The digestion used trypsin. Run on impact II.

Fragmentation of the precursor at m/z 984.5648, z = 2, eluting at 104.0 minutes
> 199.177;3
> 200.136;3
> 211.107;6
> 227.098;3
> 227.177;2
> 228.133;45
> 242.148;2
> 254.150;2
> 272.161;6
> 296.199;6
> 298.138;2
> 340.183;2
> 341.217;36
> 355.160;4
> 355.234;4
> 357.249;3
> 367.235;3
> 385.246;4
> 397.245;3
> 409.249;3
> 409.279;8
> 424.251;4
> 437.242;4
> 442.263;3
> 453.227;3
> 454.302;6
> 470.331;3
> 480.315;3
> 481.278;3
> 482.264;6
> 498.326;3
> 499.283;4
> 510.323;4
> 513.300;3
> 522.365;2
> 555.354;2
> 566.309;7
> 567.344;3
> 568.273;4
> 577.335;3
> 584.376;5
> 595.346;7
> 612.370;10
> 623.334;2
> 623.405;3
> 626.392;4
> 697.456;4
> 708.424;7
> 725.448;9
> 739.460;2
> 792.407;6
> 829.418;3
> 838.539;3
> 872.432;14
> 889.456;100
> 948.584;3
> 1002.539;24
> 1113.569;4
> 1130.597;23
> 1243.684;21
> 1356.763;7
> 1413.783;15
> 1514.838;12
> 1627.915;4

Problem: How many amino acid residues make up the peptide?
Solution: 17 amino acid residues.

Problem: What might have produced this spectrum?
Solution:
* LNLLTGLLQLPPELMFR [0.99]

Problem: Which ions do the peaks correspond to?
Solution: a(2) = 200.136, b(2)-NH3 = 211.107, internal LL = 227.177, b(2) = 228.133, internal LQ = 242.148, internal LTG-H2O = 254.150, internal LTG = 272.161, internal PEL = 340.183, b(3) = 341.217, internal LLQ = 355.234, internal LLTG = 385.246, internal NLLT = 442.263, y(3) = 453.227, b(4) = 454.302, b(5) = 555.354, y(4) = 566.309, a(6) = 584.376, b(6)-NH3 = 595.346, b(6) = 612.370, a(7) = 697.456, b(7)-NH3 = 708.424, b(7) = 725.448, y(6) = 792.407, b(8) = 838.539, y(7)-NH3 = 872.432, y(7) = 889.456, b(9)-H2O = 948.584, y(8) = 1002.539, y(9)-NH3 = 1113.569, y(9) = 1130.597, y(10) = 1243.684, y(11) = 1356.763, y(12) = 1413.783, y(13) = 1514.838, y(14) = 1627.915

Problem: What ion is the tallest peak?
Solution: Ion: y(7). m/z: 889.456. Corresponds to the last 7 residues (PPELMFR), charge 1+.